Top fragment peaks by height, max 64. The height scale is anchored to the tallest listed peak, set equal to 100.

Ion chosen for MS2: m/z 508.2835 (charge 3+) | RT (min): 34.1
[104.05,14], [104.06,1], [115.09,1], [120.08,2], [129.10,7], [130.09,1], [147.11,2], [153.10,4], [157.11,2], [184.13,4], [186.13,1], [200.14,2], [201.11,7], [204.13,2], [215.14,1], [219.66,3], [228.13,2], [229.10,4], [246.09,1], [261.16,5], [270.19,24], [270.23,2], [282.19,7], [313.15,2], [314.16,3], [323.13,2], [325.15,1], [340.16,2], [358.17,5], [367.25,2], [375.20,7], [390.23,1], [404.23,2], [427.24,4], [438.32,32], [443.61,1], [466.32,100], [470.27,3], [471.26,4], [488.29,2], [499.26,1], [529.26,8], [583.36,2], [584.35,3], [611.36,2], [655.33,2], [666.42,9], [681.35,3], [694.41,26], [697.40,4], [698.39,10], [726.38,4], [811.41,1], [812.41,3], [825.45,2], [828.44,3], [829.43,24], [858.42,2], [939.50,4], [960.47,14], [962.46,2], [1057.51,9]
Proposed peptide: no peptide assigned
Measured neutral mass: 1521.829 Da

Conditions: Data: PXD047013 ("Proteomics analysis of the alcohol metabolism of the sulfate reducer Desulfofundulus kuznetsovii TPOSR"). The sample is from Desulfofundulus sp. TPOSR. The sample: strain: TPOSR (DSM 110707); genome: GCF_011393055.1; material: cells; treatment: lactate (20 mM) as electron donor; time: mid-exponential phase. Digestion: trypsin. Precursors were fragmented using HCD; instrument: Orbitrap Exploris 480.